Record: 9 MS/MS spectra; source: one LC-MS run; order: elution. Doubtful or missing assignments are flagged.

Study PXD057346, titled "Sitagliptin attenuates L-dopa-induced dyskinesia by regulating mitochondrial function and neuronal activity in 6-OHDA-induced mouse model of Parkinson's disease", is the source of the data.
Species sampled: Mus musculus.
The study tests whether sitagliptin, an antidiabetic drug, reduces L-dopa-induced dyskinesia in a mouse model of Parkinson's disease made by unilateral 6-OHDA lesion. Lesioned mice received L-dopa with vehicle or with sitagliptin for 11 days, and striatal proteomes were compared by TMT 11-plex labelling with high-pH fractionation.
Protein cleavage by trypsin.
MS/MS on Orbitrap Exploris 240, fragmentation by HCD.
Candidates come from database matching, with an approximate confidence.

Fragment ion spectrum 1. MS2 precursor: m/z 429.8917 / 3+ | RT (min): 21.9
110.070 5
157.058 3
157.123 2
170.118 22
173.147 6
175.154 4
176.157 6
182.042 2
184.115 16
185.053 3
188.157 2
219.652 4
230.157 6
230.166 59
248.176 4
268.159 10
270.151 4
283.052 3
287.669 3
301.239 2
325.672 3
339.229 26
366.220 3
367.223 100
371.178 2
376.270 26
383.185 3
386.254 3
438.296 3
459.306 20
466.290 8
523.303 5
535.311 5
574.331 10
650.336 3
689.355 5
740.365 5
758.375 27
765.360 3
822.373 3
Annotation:
mz,ion
376.27,y(1) +K[TMT6plex]
523.30,y(2) +M[Oxidation]
822.37,y(5) +S[Dehydrated]DD
367.22,b(1) +[TMT6plex]-H
184.12,b(1)^2
466.29,b(2) +V
535.31,b(3) +S[Dehydrated]
268.16,b(3)^2
650.34,b(4) +D
325.67,b(4)^2
765.36,b(5) +D
383.19,b(5)^2
459.31,y(2)-CH4SO
574.33,y(3)-CH4SO
689.36,y(4)-CH4SO
758.38,y(5)-CH4SO
339.23,a(1)
438.30,a(2)
157.06,int(S[Dehydrated]D-CO)
185.05,int(S[Dehydrated]D)
110.07,Imm-H
230.17,cleaved tag
Proposed peptide: [TMT6plex]-HVS[Dehydrated]DDM[Oxidation]K[TMT6plex] (moderate); or [TMT6plex]-HVSD[Dehydrated]DM[Oxidation]K[TMT6plex] (very weak)
Neutral mass: 1286.653 Da

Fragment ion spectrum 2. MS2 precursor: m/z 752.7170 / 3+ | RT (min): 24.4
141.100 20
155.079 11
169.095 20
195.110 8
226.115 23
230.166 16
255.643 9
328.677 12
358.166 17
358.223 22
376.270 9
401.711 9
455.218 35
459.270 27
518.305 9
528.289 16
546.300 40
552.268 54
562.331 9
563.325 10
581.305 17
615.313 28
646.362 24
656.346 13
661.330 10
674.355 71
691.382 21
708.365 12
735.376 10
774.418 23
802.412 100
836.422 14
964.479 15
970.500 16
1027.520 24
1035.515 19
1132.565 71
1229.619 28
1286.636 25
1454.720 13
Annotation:
mz,ion
358.17,y(4)
455.22,y(5) +P
552.27,y(6) +P
708.37,y(7) +R
836.42,y(8) +Q
964.48,y(9) +Q
1035.52,y(10) +A
1132.57,y(11) +P
1229.62,y(12) +P
615.31,y(12)^2
1286.64,y(13) +G
1454.72,y(15) +PA
358.22,b(1) +[TMT6plex]-Q
459.27,b(2) +T
546.30,b(3) +S
674.36,b(4) +Q
802.41,b(5) +Q
970.50,b(7) +PA
1027.52,b(8) +G
528.29,b(3)-H2O
656.35,b(4)-H2O
518.31,a(3)
646.36,a(4)
774.42,a(5)
141.10,int(PA-CO)
155.08,int(GP)
169.10,int(PA)
195.11,int(PP)
226.12,int(QP)
581.31,int(PAQQR)
230.17,cleaved tag
Proposed peptide: [TMT6plex]-QTSQQPAGPPAQQRPPPQGG (very strong)
Molecular formula: C93[13C]4H155N30[15N]O31
Precursor mass error: -14.1 ppm
Neutral mass: 2255.129 Da

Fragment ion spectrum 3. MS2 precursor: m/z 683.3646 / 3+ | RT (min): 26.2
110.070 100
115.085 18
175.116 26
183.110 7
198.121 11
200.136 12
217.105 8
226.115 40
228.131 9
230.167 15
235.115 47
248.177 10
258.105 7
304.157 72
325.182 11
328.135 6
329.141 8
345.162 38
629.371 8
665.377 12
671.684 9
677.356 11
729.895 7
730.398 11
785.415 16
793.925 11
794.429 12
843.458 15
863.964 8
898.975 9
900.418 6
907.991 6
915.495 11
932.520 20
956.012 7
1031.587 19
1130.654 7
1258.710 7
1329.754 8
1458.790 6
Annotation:
mz,ion
175.12,y(1) +R
304.16,y(2) +E
932.52,y(6)
1031.59,y(7) +V
1130.65,y(8) +V
1258.71,y(9) +Q
1329.75,y(10) +A
665.38,y(10)^2
1458.79,y(11) +E
729.90,y(11)^2
793.93,y(12)^2 +Q
843.46,y(13)^2 +V
956.01,y(15)^2 +PQ
235.12,b(2) +HP
915.50,y(6)-NH3
785.42,y(12)-NH3^2
898.98,y(14)-NH3^2
217.11,b(2)-H2O
345.16,b(3)-H2O
900.42,b(8)-H2O
863.96,b(14)-H2O^2
677.36,prec-H2O^3
198.12,int(PQ-CO)
200.14,int(QV-CO)
226.12,int(PQ)
228.13,int(QV)
258.11,int(QE)
325.18,int(PQV)
329.14,int(QEA)
629.37,int(GVK[TMT6plex]D)
110.07,Imm-H
230.17,cleaved tag
730.40,y(11)^2 M+1
794.43,y(12)^2 M+1
Proposed peptide: HPQVQEAQVVGVK[TMT6plex]DER (very strong)
Molecular formula: C85[13C]4H147N26[15N]O28
Precursor mass error: -14.3 ppm
Neutral mass: 2047.072 Da

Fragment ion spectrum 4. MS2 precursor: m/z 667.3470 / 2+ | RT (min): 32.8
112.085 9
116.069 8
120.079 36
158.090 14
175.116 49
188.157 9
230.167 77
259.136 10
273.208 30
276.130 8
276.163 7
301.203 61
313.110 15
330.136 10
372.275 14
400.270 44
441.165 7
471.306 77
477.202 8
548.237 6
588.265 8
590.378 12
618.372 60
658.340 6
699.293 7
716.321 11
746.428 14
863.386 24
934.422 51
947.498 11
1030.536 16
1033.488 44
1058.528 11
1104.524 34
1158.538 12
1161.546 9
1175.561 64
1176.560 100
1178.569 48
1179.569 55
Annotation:
mz,ion
175.12,y(1) +R
276.16,y(2) +T
588.27,y(5) +NSQ[Ammonia-loss]
716.32,y(6) +Q
863.39,y(7) +F
934.42,y(8) +A
1033.49,y(9) +V
301.20,b(1) +[TMT6plex]-A
400.27,b(2) +V
471.31,b(3) +A
618.37,b(4) +F
746.43,b(5) +Q
947.50,b(7) +NS
1058.53,b(8) +Q[Ammonia-loss]
158.09,y(1)-NH3
259.14,y(2)-NH3
699.29,y(6)-NH3
273.21,a(1)
372.28,a(2)
590.38,a(4)
1030.54,a(8)
658.34,prec-H2O^2
276.13,int(FQ)
313.11,int(NSQ[Ammonia-loss])
330.14,int(QNS)
441.17,int(QNSQ[Ammonia-loss])
477.20,int(FQNS)
112.09,Imm-R-NH3
120.08,Imm-F
230.17,cleaved tag
Proposed peptide: [TMT6plex]-AVAFQNSQ[Ammonia-loss]TR (weak); or [TMT6plex]-AVAFQN[Ammonia-loss]SQTR (very weak)
Neutral mass: 1332.679 Da

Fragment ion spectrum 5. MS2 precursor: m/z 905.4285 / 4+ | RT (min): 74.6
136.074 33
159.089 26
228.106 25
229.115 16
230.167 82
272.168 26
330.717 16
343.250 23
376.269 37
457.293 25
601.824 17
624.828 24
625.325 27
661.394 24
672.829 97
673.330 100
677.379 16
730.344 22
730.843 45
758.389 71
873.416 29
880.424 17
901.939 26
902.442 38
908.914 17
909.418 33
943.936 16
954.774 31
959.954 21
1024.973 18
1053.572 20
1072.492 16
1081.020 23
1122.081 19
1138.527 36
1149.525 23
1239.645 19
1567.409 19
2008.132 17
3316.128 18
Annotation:
mz,ion
376.27,y(1) +K[TMT6plex]
330.72,y(3)^2 +QR
1053.57,y(6) +TYE
1239.65,y(7) +W
901.94,y(12)^2
343.25,b(1) +[TMT6plex]-L
457.29,b(2) +N
758.39,b(4) +WD
873.42,b(5) +D
672.83,b(9)^2
730.34,b(10)^2 +D
908.91,b(13)^2 +LED
229.12,int(DL)
136.07,Imm-Y
159.09,Imm-W
230.17,cleaved tag
673.33,b(9)^2 M+1
902.44,y(12)^2 M+1
909.42,b(13)^2 M+1
Proposed peptide: [TMT6plex]-LNWDDRTVN[Deamidated]DLEDSYGQQWTYEQRK[TMT6plex] (strong)
Molecular formula: C153[13C]8H238N40[15N]2O53
Precursor mass error: -16.0 ppm
Neutral mass: 3617.685 Da

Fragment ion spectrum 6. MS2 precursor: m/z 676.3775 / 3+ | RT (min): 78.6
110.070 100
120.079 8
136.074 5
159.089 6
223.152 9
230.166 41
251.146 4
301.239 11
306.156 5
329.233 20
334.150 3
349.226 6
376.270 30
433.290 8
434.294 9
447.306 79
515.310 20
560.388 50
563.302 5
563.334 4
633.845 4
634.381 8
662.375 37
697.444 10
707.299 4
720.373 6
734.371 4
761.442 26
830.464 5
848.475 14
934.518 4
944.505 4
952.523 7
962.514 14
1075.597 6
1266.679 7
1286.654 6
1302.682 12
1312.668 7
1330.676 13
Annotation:
mz,ion
376.27,y(1) +K[TMT6plex]
447.31,y(2) +A
560.39,y(3) +I
697.44,y(4) +H
349.23,y(4)^2
952.52,y(7) +DGT[Dehydrated]
1266.68,y(10) +SNI
633.85,y(10)^2
329.23,b(1) +[TMT6plex]-V
515.31,b(2) +W
662.38,b(3) +F
761.44,b(4) +V
848.48,b(5) +S
962.51,b(6) +N
1075.60,b(7) +I
1330.68,b(10) +DGT[Dehydrated]
734.37,b(11)^2 +H
934.52,y(7)-H2O
830.46,b(5)-H2O
944.51,b(6)-H2O
1312.67,b(10)-H2O
301.24,a(1)
634.38,a(3)
1302.68,a(10)
223.15,int(HI-CO)
251.15,int(HI)
306.16,int(WF-CO)
334.15,int(WF)
110.07,Imm-H
120.08,Imm-F
159.09,Imm-W
230.17,cleaved tag
Proposed peptide: [TMT6plex]-VWFVSNIDGT[Dehydrated]HIAK[TMT6plex] (weak); or [TMT6plex]-VWFVSNID[Dehydrated]GTHIAK[TMT6plex] (very weak)
Neutral mass: 2026.111 Da

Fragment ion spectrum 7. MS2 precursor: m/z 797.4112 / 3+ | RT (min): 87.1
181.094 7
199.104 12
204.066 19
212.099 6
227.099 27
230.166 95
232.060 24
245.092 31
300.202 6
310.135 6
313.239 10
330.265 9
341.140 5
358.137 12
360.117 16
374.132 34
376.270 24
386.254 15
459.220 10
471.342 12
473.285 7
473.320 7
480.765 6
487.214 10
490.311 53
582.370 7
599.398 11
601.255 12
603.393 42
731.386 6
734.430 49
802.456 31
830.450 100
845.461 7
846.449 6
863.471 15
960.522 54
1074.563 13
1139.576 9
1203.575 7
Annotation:
mz,ion
376.27,y(1) +K[TMT6plex]
490.31,y(2) +N
603.39,y(3) +L
734.43,y(4) +M
863.47,y(5) +E
960.52,y(6) +P
480.77,y(6)^2
1074.56,y(7) +N
830.45,b(4)
1203.58,b(7) +PM[Oxidation]E
473.29,y(2)-NH3
845.46,y(5)-H2O
846.45,y(5)-NH3
1139.58,b(7)-CH4SO
802.46,a(4)
199.10,int(PE-CO)
212.10,int(NP)
227.10,int(PE)
245.09,int(PM[Oxidation])
341.14,int(NPE)
358.14,int(PEM)
374.13,int(PM[Oxidation]E)
487.21,int(PM[Oxidation]EI)
601.26,int(PM[Oxidation]EIN)
230.17,cleaved tag
Proposed peptide: [TMT6plex]-MQLK[Succinyl]PM[Oxidation]EINPEMLNK[TMT6plex] (moderate); or [TMT6plex]-M[Oxidation]QLK[Succinyl]PMEINPEMLNK[TMT6plex] (very weak)
Neutral mass: 2389.212 Da

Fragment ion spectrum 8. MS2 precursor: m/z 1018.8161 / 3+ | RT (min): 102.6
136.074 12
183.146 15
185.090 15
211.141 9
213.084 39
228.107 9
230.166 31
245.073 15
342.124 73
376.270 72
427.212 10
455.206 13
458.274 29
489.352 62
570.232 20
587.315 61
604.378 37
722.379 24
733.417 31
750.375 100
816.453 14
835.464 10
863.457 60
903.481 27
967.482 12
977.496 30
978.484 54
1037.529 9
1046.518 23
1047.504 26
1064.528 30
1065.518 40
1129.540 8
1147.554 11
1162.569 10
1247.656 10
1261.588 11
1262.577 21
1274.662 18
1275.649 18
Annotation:
mz,ion
376.27,y(1) +K[TMT6plex]
489.35,y(2) +I
604.38,y(3) +D
733.42,y(4) +E
967.48,y(6) +SM[Oxidation]
458.27,b(2) +[TMT6plex]-LD
587.32,b(3) +E
750.38,b(4) +Y
863.46,b(5) +L
978.48,b(6) +N[Deamidated]
1065.52,b(7) +S
1162.57,b(8) +P
1275.65,b(9) +L
816.45,y(5)-CH4SO
903.48,y(6)-CH4SO
1261.59,y(9)-CH4SO
1047.50,b(7)-H2O
722.38,a(4)
835.46,a(5)
1247.66,a(9)
183.15,int(PL-CO)
185.09,int(SP)
211.14,int(PL)
213.08,int(PD)
245.07,int(DE)
342.12,int(PDE)
455.21,int(LPDE)
570.23,int(PDEID)
136.07,Imm-Y
230.17,cleaved tag
Proposed peptide: [TMT6plex]-LDEYLN[Deamidated]SPLPDEIDENSM[Oxidation]EDIK[TMT6plex] (weak); or [TMT6plex]-LDEYLNSPLPDEIDEN[Deamidated]SM[Oxidation]EDIK[TMT6plex] (very weak)
Neutral mass: 3053.426 Da

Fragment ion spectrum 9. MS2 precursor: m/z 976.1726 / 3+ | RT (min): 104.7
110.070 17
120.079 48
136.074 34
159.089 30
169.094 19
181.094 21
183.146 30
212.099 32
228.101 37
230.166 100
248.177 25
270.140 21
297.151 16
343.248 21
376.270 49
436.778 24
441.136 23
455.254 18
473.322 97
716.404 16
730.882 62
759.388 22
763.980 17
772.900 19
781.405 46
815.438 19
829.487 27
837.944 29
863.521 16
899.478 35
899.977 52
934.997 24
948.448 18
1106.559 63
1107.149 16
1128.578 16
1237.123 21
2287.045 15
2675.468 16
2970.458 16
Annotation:
mz,ion
376.27,y(1) +K[TMT6plex]
473.32,y(2) +P
716.40,y(4) +EN
829.49,y(5) +L
436.78,b(4)^2
730.88,b(9)^2
781.41,b(10)^2 +T
837.94,b(11)^2 +L
136.07,Imm-Y
159.09,Imm-W
230.17,cleaved tag
Proposed peptide: [TMT6plex]-N[Deamidated]K[TMT6plex]GITWGEDTLMEYLENPK[TMT6plex] (strong)
Molecular formula: C123[13C]12H211N26[15N]3O40S
Precursor mass error: -15.1 ppm
Neutral mass: 2925.496 Da